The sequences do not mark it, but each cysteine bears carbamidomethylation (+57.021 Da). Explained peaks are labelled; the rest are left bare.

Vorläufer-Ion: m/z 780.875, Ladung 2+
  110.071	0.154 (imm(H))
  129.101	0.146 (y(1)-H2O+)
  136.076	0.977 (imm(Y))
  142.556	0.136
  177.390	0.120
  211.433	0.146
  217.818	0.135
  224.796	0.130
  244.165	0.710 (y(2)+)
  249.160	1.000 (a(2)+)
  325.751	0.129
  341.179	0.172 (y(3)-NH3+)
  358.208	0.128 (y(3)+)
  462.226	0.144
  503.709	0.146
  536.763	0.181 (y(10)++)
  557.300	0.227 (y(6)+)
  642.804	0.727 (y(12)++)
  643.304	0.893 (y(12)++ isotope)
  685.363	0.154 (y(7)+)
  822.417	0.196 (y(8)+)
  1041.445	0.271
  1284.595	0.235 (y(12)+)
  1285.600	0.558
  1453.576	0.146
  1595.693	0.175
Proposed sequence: YLPDSYHQGAANPK
Estimated confidence: 99%
Modifications: none | Molecular formula: C70H101N19O22 | Calculated monoisotopic mass: 1559.7369 Da | Share of listed intensity explained: 73% | Bonds covered: 7 of 13 | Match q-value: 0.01 | Stretches of unproven order: Y1-L2, P3-D4, S5-Y6, G9-A11, P13-K14

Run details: Sample conditions: organism: cyanobacterial consortium (Candidatus Phormidium alkaliphilum with heterotrophic bacteria); material: cell pellet; treatment: 13C-bicarbonate (2% 13C); setting: stirred photobioreactor, 16:8 h light:dark. The protease here was trypsin. Mass spectrometer: Q Exactive. Fragmentation method: HCD.